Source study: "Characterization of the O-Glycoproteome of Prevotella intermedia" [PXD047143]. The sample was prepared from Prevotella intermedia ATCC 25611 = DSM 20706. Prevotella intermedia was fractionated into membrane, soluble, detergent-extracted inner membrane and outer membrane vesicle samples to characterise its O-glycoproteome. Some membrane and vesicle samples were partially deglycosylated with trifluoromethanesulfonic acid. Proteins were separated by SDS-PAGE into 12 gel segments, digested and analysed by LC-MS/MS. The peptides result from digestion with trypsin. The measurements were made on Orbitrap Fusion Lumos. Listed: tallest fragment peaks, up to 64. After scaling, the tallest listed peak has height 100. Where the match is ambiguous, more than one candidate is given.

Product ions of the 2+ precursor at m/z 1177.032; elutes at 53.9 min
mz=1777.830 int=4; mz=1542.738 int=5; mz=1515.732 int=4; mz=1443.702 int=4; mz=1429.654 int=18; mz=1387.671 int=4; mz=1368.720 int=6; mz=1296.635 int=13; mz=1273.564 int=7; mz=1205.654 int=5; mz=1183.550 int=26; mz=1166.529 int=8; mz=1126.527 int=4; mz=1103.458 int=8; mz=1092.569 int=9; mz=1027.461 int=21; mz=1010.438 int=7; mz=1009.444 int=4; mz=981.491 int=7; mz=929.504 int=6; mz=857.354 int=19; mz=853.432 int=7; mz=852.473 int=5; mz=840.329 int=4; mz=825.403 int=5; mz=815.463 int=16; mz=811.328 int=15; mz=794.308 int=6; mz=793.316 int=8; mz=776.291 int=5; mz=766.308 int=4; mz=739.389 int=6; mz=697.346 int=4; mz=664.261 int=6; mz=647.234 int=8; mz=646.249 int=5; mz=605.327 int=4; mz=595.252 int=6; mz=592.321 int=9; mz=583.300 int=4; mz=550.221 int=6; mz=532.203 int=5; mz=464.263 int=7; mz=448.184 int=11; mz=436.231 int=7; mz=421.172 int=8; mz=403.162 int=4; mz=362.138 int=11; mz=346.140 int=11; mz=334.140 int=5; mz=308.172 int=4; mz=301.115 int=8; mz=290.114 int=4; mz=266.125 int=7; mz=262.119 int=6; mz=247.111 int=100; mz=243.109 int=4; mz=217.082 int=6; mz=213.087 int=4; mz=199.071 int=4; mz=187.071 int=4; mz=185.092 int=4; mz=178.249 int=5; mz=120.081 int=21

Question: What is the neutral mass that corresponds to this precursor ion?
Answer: The value is 2352.049 Da, the product of (m/z − 1.00728) and 2.

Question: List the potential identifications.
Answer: DTFGENFIGVGIHQFNQSDPM, probability 0.99

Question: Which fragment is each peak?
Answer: 247.111 [y2], 120.081 [immonium F], 1429.654 [y13], 811.328 [b7], 346.140 [b3-H2O], 362.138 [y3], 448.184 [int(FGEN)], 1103.458 [y9], 647.234 [b6-NH3], 421.172 [b4], 793.316 [b7-H2O], 301.115 [int(GEN)], 266.125 [int(HQ)], 436.231 [int(GIHQ)], 1273.564 [y11], 550.221 [b5], 664.261 [b6], 217.082 [b2], 262.119 [int(NF)], 1542.738 [y14], 334.140 [int(FGE)], 646.249 [b6-H2O], 532.203 [b5-H2O], 185.092 [int(DP-CO)], 308.172 [int(GIH)], 187.071 [int(GE)], 403.162 [b4-H2O], 199.071 [b2-H2O], 213.087 [int(DP)], 1387.671 [b13], 243.109 [int(NQ)], 1515.732 [b14]

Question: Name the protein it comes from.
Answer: Hemin-binding protein (CUC04_01960, A0A2G9IES4), residues 373 to 393 (shared; other genes: 3).

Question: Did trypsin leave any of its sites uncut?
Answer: None were missed.